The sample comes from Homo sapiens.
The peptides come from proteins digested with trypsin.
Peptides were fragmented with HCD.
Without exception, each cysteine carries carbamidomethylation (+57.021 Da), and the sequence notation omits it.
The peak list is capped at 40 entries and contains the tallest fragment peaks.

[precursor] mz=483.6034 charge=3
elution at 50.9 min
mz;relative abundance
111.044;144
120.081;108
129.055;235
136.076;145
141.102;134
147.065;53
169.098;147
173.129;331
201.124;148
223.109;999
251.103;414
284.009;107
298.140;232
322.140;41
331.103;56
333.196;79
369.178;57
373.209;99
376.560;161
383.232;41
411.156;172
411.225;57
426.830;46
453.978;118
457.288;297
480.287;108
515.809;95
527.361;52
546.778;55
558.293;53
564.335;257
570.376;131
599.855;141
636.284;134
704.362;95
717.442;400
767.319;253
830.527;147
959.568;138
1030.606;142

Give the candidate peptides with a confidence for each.
SYAPAEIFLPKGR (almost certain, 99%)

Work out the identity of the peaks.
y4 = 457.288, y5 = 570.376, y6 = 717.442, y7 = 830.527, y8 = 959.568, y8++ = 480.287, y9 = 1030.606, y9++ = 515.809, y10++ = 564.335, y10+++ = 376.560, y11++ = 599.855, b2 = 251.103, b3 = 322.140, a2 = 223.109, internal AP-CO = 141.102, internal AP = 169.098, internal PAE = 298.140, internal APAE = 369.178, internal PAEI = 411.225, internal PAEIF = 558.293, Imm-F = 120.081, Imm-Y = 136.076